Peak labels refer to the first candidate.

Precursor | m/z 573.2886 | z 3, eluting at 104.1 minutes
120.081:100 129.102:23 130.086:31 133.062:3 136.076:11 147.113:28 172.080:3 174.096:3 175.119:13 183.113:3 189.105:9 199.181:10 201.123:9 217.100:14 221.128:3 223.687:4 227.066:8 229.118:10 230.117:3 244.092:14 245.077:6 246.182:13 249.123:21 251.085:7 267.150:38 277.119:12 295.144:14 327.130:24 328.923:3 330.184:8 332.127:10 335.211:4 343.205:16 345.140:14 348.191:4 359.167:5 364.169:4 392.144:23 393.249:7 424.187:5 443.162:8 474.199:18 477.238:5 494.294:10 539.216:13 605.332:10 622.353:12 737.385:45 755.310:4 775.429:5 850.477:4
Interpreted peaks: imm(F) (120.081), y1-H2O (129.102), y1-NH3 (130.086), y1 (147.113), int(IC-CO) (189.105), int(DI-CO) (201.123), int(IC) (217.100), int(TF-CO) (221.128), int(ED-H2O) (227.066), int(DI) (229.118), int(DQ) (244.092), int(ED) (245.077), y2 (246.182), int(TF) (249.123), a2 (267.150), int(FE) (277.119), b2 (295.144), int(DQT-H2O) (327.130), int(ICL) (330.184), int(DIC) (332.127), int(DQT) (345.140), int(TFV) (348.191), int(FED) (392.144), y3 (393.249), b3 (424.187), y4 (494.294), b4 (539.216), y5-NH3 (605.332), y5 (622.353), y6 (737.385), b6 (755.310), y7 (850.477)
Leading candidate: FFEDICLLDQTFVK
P(correct): 0.99
Elemental formula: C81H120N16O23S | Mass error: +0.4 ppm | Intensity explained: 81% | Protein match: Elongation factor Ts (tsf, A0A0B6AK42) | Location: 234-247 | Organism: Priestia megaterium

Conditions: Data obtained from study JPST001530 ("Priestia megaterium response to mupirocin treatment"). Source species: Priestia megaterium NBRC 15308 = ATCC 14581. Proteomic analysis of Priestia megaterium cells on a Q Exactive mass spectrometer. Sample details: strain: NBRC 15308 (ATCC 14581). Protein digestion was performed with trypsin. The peptides were measured on Q Exactive.